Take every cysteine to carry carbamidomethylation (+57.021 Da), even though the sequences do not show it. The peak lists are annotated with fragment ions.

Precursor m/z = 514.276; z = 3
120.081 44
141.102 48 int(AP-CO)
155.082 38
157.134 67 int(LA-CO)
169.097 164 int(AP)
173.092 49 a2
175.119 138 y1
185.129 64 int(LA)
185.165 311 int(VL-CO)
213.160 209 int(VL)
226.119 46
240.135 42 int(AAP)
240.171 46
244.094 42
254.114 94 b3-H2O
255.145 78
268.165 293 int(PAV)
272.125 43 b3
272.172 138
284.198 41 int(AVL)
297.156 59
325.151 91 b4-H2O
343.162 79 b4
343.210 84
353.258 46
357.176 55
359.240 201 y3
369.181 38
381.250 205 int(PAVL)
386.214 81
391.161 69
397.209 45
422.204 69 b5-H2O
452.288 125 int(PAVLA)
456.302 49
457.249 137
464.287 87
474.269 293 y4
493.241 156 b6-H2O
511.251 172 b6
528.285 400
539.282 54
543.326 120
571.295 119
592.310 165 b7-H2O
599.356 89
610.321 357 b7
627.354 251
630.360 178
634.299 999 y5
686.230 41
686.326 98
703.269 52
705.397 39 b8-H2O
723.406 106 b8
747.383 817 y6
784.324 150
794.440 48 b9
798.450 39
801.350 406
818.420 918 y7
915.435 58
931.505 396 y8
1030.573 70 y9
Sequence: EAAAPAVLALCDALR, probability 99%
Modified residues: only the fixed ones
Explained intensity: 68%
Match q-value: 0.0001
From protein: Cysteine--tRNA ligase, cytoplasmic (LOC113508287, A0A7E5X3M7)
Organism: Trichoplusia ni
Measured neutral mass: 1539.806 Da
Stretches of unproven order: E1-A3, P5-A6, A13-L14

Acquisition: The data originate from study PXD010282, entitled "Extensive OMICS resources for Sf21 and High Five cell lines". Species in the dataset: Spodoptera frugiperda and Trichoplusia ni. Sample conditions: strain: High Five; material: cells; extract: tryptic peptides, high pH reversed-phase prefractionated; method: MaxQuant Andromeda peak list, HCD FTMS. The protease used was trypsin. Peaks come from MaxQuant's processed lists, in which most multiply charged fragments are given as 1+.